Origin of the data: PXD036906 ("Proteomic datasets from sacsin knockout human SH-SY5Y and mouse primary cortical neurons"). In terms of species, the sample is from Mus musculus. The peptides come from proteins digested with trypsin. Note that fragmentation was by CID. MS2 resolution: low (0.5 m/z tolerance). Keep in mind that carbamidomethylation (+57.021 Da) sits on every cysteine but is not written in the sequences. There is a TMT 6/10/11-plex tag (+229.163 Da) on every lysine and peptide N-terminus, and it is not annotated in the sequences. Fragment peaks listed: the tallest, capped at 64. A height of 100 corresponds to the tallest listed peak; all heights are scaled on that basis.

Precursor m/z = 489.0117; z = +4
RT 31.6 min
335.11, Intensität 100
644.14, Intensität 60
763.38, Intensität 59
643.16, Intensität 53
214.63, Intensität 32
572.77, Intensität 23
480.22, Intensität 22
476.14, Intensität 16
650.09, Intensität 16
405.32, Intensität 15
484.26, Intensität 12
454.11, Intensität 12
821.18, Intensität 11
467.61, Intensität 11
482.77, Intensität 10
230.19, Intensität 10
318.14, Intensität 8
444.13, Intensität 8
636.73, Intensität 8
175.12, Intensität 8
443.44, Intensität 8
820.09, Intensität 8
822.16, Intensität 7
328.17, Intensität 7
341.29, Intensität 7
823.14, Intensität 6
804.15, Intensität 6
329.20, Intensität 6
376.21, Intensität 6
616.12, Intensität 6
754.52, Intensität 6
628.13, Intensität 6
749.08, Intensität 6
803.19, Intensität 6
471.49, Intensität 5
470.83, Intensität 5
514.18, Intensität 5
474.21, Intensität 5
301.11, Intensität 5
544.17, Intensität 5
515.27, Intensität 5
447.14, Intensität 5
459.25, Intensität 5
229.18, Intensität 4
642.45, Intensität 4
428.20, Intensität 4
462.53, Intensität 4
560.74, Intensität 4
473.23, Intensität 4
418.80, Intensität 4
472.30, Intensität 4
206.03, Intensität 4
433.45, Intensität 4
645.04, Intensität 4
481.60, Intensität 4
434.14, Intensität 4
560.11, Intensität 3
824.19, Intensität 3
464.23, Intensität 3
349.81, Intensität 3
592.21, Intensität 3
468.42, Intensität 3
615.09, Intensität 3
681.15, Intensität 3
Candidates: {"ANEHQGIGFLNDPRR": 0.99}
Modified residues: only the fixed ones
Calculated mass: 1952.0179 Da
Cleavages seen: 5 of 14
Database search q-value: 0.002
Organism: Mus musculus
Observed mass: 1952.018 Da
Residues the ladder does not order: N2-Q5, G6-G8, F9-D12, P13-R14
Annotation:
175.12,y1
428.20,y3
214.63,y3^2
459.25,y7^2
572.77,y10^2
301.11,b1
405.32,b5^2
763.38,b12^2